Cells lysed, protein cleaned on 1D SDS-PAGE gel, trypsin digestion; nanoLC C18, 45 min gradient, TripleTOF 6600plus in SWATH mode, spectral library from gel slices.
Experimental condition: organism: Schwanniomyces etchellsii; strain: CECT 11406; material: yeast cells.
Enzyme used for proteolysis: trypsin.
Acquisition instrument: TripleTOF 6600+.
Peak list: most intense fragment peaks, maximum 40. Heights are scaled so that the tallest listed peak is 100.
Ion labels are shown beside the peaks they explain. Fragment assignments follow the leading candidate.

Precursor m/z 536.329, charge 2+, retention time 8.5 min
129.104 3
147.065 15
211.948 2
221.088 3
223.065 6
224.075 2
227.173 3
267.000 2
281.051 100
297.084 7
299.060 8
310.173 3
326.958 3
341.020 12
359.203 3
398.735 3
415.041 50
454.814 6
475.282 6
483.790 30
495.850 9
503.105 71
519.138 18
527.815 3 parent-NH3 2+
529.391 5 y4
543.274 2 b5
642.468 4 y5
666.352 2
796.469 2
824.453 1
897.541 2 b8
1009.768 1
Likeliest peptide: DADKLIIKR
Assignment confidence: 0.90
Mods: none; Calculated mass: 1070.6448 Da; Intensity explained: 4%; Bond coverage: 3 of 8; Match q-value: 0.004; Residues whose order the peaks leave open: D1-K4, I6-K8